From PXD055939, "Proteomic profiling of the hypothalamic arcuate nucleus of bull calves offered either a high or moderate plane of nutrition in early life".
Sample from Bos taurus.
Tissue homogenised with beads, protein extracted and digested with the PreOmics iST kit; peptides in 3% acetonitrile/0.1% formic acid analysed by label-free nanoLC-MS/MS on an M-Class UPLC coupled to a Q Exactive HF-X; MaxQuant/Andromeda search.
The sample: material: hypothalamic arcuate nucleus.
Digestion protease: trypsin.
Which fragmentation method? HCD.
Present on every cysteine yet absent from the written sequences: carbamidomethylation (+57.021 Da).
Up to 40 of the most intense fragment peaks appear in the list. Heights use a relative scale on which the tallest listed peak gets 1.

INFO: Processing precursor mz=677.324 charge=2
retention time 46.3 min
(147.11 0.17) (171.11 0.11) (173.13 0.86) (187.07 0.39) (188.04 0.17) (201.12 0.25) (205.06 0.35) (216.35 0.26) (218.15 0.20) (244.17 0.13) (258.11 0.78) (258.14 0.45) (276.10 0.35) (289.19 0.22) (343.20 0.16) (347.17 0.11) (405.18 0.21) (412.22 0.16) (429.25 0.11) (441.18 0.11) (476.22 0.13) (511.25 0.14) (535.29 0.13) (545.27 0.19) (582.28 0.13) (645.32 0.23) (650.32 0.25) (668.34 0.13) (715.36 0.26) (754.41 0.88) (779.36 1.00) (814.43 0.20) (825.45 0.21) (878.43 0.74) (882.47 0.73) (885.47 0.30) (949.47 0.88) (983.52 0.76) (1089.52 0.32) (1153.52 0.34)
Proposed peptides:
- SLGM[Oxidation]AVEDM[Oxidation]VAAK (secure, 99%)
Mods: oxidation on M4 and oxidation on M9
Molecular formula: C55H96N14O21S2
Matched intensity: 60%
Cleavages seen: 10 of 12
Source protein: Ketimine reductase mu-crystallin (CRYM, Q2KHX6)
Residues: 292-304
Organism: Bos taurus
Precursor neutral mass: 1352.633 Da
Marked peaks:
(147.11 0.17)(y1) (171.11 0.11)(int. LG) (173.13 0.86)(a2) (187.07 0.39)(unknown) (188.04 0.17)(unknown) (201.12 0.25)(b2) (205.06 0.35)(int. GM[Oxidation]) (216.35 0.26)(unknown) (218.15 0.20)(y2) (244.17 0.13)(unknown) (258.11 0.78)(unknown) (258.14 0.45)(b3) (276.10 0.35)(int. GM[Oxidation]A) (289.19 0.22)(y3) (343.20 0.16)(unknown) (347.17 0.11)(unknown) (405.18 0.21)(b4) (412.22 0.16)(b5-CH4SO) (429.25 0.11)(unknown) (441.18 0.11)(unknown) (476.22 0.13)(b5) (511.25 0.14)(unknown) (535.29 0.13)(y5) (545.27 0.19)(unknown) (582.28 0.13)(unknown) (645.32 0.23)(parent-CH4SO 2+) (650.32 0.25)(y6) (668.34 0.13)(unknown) (715.36 0.26)(y7-CH4SO) (754.41 0.88)(unknown) (779.36 1.00)(y7) (814.43 0.20)(y8-CH4SO) (825.45 0.21)(unknown) (878.43 0.74)(y8) (882.47 0.73)(unknown) (885.47 0.30)(y9-CH4SO) (949.47 0.88)(y9) (983.52 0.76)(unknown) (1089.52 0.32)(y11-CH4SO) (1153.52 0.34)(y11)
Probable second peptide in the scan: GEALTGAPLDNAPK, 2+, precursor 677.35. Ions: b2 187.07, y2 244.17, b3 258.11, y4 429.25, y7 754.41, y8 825.45, y9 882.47, y10 983.52